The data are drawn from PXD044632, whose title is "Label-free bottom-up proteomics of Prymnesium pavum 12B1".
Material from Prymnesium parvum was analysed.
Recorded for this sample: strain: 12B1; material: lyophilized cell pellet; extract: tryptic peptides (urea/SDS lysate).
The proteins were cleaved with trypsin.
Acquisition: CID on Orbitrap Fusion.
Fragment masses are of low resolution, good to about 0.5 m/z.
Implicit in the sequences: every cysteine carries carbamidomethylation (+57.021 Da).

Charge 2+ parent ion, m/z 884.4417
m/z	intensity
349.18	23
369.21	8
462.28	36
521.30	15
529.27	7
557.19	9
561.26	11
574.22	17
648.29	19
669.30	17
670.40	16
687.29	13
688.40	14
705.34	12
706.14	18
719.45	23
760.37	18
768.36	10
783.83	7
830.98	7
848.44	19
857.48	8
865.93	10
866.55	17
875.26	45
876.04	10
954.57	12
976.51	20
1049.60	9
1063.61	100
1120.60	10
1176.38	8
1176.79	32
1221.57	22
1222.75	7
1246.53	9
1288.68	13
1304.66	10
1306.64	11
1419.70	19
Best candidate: TFTNGAISQEASVISSR, probability 0.99
Modifications: none | Mass error: -6.2 ppm | Intensity explained: 71% | Cleavages seen: 12 of 16 | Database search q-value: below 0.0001 | Species: Prymnesium parvum | Order not fixed by the main ion series: T1-F2, T3-N4, S15-R17
Peak labels:
349.18	23	y3
369.21	8	unknown
462.28	36	y4
521.30	15	b5
529.27	7	unknown
557.19	9	unknown
561.26	11	y5
574.22	17	b6-H2O
648.29	19	y6
669.30	17	unknown
670.40	16	unknown
687.29	13	b7-H2O
688.40	14	b7-NH3
705.34	12	b7
706.14	18	unknown
719.45	23	y7
760.37	18	y15++
768.36	10	unknown
783.83	7	unknown
830.98	7	unknown
848.44	19	y8
857.48	8	unknown
865.93	10	unknown
866.55	17	unknown
875.26	45	prec-H2O++
876.04	10	unknown
954.57	12	unknown
976.51	20	y9
1049.60	9	b10
1063.61	100	y10
1120.60	10	b11
1176.38	8	unknown
1176.79	32	y11
1221.57	22	unknown
1222.75	7	unknown
1246.53	9	unknown
1288.68	13	b13-H2O
1304.66	10	y13
1306.64	11	b13
1419.70	19	b14